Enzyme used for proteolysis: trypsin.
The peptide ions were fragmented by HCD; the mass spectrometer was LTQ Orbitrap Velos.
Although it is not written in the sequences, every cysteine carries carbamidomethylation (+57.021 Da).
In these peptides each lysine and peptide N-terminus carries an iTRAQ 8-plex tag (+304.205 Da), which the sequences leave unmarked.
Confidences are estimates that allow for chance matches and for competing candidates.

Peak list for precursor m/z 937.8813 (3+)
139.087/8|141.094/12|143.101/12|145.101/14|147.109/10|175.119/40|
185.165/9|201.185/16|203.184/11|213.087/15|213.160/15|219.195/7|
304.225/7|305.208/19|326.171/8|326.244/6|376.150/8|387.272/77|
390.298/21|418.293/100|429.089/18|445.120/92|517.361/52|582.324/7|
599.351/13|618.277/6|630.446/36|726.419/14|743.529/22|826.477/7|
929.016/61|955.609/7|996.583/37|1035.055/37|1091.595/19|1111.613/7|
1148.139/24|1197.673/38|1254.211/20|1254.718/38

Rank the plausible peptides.
IVILPDYLEIARDGLGGLPDIVR
ID confidence: very strong, 99%

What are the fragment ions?
y1 (175.12), y3 (387.27), y5 (599.35), y8 (826.48), y10 (996.58), y11 (1111.61), y14^2 (726.42), y17^2 (929.02), y19^2 (1035.06), y20^2 (1091.60), y21^2 (1148.14), y22^2 (1197.67), b1 (418.29), b2 (517.36), b3 (630.45), b4 (743.53), b6 (955.61), y5-NH3 (582.32), a1 (390.30), internal VI-CO (185.17), internal PD (213.09), internal VI (213.16), internal LPD (326.17), internal VIL (326.24), internal PDY (376.15), internal PDYLE (618.28), cleaved tag (305.21)

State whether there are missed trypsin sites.
Yes: after R12 (1 in all).

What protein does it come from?
Ubiquitin carboxyl-terminal hydrolase (Usp5, A6ILL7, Rattus norvegicus), residues 122 to 144.

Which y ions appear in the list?
y1, y3, y5, y8, y10, y11, y14, y17, y19, y20, y21 and y22.

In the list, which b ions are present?
b1, b2, b3, b4 and b6.